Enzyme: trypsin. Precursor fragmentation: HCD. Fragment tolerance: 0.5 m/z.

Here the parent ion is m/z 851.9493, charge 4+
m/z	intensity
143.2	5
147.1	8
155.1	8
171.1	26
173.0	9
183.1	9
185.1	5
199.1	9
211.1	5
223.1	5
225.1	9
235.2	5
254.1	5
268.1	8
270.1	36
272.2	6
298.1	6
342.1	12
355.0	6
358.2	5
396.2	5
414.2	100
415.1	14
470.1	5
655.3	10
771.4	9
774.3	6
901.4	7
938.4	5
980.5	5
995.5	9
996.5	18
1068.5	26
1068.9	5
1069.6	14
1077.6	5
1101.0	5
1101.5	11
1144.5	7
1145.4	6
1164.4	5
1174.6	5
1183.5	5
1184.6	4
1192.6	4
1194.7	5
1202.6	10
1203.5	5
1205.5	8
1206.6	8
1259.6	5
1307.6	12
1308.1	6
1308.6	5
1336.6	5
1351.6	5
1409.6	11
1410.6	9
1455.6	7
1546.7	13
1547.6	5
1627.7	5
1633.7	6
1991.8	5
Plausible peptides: {"GIVVTAYSPLGSPDRPWAKPEDPSILEDPGIK": "90%"}
Molecular formula: C155H242N38O48
Mass error: +0.5 ppm
Cleavages seen: 12 of 31
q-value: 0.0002
What each peak is:
* 143.2 = a2
* 147.1 = y1
* 171.1 = b2
* 185.1 = b4++
* 270.1 = b3
* 414.2 = y4
* 415.1 = y4 M+1
* 771.4 = y7
* 1068.5 = y10
* 1174.6 = y21++
* 1183.5 = y11
* 1184.6 = y11 M+1
* 1202.6 = y22++
* 1307.6 = y24++
* 1409.6 = y13
* 1410.6 = y13 M+1